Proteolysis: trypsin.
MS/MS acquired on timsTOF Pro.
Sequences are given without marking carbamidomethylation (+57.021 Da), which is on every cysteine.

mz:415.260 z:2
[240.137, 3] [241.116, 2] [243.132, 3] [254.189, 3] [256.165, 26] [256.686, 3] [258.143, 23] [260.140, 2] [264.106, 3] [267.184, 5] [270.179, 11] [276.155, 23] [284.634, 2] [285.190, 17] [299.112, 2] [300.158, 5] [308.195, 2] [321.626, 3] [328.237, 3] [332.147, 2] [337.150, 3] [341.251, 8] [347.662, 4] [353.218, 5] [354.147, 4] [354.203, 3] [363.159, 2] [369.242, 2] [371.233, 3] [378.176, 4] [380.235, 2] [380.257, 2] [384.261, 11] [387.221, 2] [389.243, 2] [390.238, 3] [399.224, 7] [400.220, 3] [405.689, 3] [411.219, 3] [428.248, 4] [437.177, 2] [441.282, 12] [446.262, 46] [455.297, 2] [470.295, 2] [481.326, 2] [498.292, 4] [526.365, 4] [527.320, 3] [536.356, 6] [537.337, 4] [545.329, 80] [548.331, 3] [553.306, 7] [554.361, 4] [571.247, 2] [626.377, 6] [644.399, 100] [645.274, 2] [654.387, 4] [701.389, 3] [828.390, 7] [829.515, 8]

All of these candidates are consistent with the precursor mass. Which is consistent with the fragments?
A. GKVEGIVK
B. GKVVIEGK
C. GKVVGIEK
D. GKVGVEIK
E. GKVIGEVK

Best fit: C
b and y ions matched to peaks: 3 for A, 6 for B, 9 for C, 5 for D and 4 for E.

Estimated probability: 99%
Peak labels:
256.165,internal-VVG
258.143,y2-H2O
267.184,b3-H2O
270.179,internal-VGI
276.155,y2
285.190,b3
300.158,internal-GIE
371.233,y3-H2O
384.261,b4
389.243,y3
399.224,internal-VGIE
428.248,y4-H2O
441.282,b5
446.262,y4
527.320,y5-H2O
536.356,b6-H2O
537.337,b6-NH3
545.329,y5
554.361,b6
644.399,y6
829.515,precursor